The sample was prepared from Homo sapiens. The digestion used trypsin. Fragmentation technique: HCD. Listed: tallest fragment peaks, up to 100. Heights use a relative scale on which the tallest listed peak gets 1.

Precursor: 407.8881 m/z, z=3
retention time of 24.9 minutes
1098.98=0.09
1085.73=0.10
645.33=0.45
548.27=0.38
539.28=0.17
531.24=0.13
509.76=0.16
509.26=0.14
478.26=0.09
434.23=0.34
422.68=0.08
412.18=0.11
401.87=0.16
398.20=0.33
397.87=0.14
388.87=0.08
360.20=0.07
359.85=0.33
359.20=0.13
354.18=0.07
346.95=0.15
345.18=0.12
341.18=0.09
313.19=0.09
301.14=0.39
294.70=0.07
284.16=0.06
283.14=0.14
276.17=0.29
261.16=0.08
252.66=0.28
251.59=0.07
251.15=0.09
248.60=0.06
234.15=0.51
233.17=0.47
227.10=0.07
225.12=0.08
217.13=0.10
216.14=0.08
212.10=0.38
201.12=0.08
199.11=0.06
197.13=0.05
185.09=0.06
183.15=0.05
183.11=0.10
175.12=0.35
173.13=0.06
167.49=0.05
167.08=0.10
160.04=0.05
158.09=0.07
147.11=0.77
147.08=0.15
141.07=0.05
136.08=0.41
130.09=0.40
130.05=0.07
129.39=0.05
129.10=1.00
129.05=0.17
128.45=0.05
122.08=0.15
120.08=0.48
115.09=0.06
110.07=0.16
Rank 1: FKTTVPNAESK
Chance of being right: 0.99
Modifications: none | Formula: C54H88N14O18 | Calculated mass: 1220.6401 Da | Matched intensity: 44% | Backbone bonds with an ion: 7 of 10 | Species: Homo sapiens | Order taken from the database: F1-K2, A8-E9
Marked peaks:
- 147.11: y1
- 234.15: y2
- 434.23: y4
- 548.27: y5
- 645.33: y6
- 276.17: b2
- 478.26: b4
- 129.10: y1-18
- 130.09: y1-17
- 216.14: y2-18
- 345.18: y3-18
- 531.24: y5-17
- 360.20: b3-17
- 283.14: internal-PNA
- 412.18: internal-PNAE
- 120.08: immonium F